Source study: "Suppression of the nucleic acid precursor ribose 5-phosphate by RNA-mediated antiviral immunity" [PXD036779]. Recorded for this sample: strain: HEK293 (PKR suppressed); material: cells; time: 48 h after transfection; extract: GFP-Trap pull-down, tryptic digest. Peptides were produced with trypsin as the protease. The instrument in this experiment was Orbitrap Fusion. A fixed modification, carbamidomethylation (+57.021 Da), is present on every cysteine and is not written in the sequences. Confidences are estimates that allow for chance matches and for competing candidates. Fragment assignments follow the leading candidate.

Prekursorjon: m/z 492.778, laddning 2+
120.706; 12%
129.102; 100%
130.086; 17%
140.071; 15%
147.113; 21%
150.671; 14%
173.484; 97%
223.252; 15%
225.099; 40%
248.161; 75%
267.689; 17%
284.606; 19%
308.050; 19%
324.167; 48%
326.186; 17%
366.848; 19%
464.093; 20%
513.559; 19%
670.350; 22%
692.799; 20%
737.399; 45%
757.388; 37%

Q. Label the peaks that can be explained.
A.
| m/z | ion |
|---|---|
| 147.113 | y1+ +K |
| 248.161 | y2+ +T |
| 670.350 | y6+ |
| 757.388 | y7+ +S |
| 737.399 | b7+ |
| 129.102 | y1-H2O+ |
| 130.086 | y1-NH3+ |
| 324.167 | int VSH |

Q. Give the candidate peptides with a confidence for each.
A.
1. KVSHVADTK, probability 0.99